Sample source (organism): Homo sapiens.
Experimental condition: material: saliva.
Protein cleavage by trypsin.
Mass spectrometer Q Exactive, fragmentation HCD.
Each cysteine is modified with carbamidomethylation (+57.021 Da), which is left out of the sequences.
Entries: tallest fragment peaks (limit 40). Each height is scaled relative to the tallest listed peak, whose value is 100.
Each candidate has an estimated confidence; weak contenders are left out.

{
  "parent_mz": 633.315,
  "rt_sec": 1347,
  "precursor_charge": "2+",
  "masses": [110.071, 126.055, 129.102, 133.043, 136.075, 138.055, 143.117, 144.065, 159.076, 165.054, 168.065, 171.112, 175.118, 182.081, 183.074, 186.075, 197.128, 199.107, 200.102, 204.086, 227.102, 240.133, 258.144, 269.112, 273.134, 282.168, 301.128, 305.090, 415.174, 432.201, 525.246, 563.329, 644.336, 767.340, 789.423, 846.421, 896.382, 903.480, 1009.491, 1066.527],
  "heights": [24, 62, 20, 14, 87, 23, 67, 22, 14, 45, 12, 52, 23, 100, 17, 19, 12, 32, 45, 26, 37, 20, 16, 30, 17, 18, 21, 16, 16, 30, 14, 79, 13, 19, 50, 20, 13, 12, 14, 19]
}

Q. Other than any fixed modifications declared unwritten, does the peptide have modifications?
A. No, there is none to report.

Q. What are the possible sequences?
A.
* AQYNPEPPPPR (0.99)

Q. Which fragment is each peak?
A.
136.075 → imm. Y
563.329 → y5
789.423 → y7
200.102 → b2
175.118 → y1
1066.527 → y9
282.168 → y5^2+
183.074 → b2-NH3